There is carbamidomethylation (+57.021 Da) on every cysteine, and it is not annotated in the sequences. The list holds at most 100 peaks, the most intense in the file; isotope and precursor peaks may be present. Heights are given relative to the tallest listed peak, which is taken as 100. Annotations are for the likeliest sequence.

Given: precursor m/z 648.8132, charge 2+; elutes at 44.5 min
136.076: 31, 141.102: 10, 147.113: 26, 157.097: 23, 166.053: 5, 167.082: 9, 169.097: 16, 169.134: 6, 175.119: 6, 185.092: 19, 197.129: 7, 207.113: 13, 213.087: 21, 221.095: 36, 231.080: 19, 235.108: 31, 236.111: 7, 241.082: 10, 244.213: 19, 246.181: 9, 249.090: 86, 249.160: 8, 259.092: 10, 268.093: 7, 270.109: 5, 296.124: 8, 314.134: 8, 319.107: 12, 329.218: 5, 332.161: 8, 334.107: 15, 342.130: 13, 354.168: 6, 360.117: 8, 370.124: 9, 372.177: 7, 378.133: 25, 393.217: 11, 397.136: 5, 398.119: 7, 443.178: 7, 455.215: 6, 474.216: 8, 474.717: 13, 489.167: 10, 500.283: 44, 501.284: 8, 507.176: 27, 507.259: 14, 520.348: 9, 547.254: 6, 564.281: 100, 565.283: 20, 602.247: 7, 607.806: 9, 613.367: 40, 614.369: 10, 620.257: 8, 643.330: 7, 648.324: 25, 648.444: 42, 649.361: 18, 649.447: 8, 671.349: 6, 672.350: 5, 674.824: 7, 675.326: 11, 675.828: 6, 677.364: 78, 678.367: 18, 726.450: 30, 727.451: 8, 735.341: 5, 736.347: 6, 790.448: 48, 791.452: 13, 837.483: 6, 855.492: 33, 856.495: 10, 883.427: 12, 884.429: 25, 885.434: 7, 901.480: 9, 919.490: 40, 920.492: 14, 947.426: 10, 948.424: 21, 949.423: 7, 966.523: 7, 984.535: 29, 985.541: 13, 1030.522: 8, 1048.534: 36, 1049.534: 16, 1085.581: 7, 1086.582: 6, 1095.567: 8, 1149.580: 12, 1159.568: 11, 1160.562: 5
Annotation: y1+ +K at 147.113, y2+ +V at 246.181, y3+ +M(ox) at 393.217, y4+ +N at 507.259, y5+ +G at 564.281, y6+ +L at 677.364, y7+ +L at 790.448, y8+ +E at 919.490, y9+ +E at 1048.534, y10+ +T at 1149.580, b2+ +M(ox)T at 249.090, b3+ +E at 378.133, b4+ +E at 507.176, b5+ +L at 620.257, y3-CH4SO+ at 329.218, y5-CH4SO+ at 500.283, y5-NH3+ at 547.254, y6-CH4SO+ at 613.367, y7-CH4SO+ at 726.450, y8-CH4SO+ at 855.492, y8-H2O+ at 901.480, y9-CH4SO+ at 984.535, y9-H2O+ at 1030.522, y10-CH4SO+ at 1085.581, b2-CH4SO+ at 185.092, b2-H2O+ at 231.080, b3-CH4SO+ at 314.134, b4-CH4SO+ at 443.178, b4-H2O+ at 489.167, b5-H2O+ at 602.247, a2+ at 221.095, int. EE-H2O at 241.082, int. EE at 259.092, int. GNM(ox) at 319.107, int. EEL-H2O at 354.168, int. EEL at 372.177, y5-CH4SO+ isotope at 501.284, y5+ isotope at 565.283, y6-CH4SO+ isotope at 614.369, y6+ isotope at 678.367, y7-CH4SO+ isotope at 727.451, y7+ isotope at 791.452, y8-CH4SO+ isotope at 856.495, y8+ isotope at 920.492, y9-CH4SO+ isotope at 985.541, y9+ isotope at 1049.534, y10-CH4SO+ isotope at 1086.582
Top candidate: M(ox)TEELLGNM(ox)VK
Probability: 0.99
Also possible: -
PTMs: oxidation on M1 and oxidation on M9
Chemical formula: C53H93N13O20S2
Calculated mass: 1295.6101 Da
Error: +1.3 ppm
Intensity explained: 62%
Bonds covered: 10 of 10
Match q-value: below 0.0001
Protein: Lysine--tRNA ligase (EHI_047810, C4M7X2)
Order taken from the database: none

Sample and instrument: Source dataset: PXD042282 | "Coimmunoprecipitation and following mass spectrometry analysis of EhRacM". In terms of species, the sample is from Entamoeba histolytica HM-1:IMSS. Sample details: strain: HM-1:IMSS; material: trophozoites; genotype: HA-EhRacM overexpression; treatment: DSP crosslinking; medium: BIS medium; extract: anti-HA co-immunoprecipitation eluate. Enzyme: trypsin. Mass spectrometer: Orbitrap Fusion Lumos.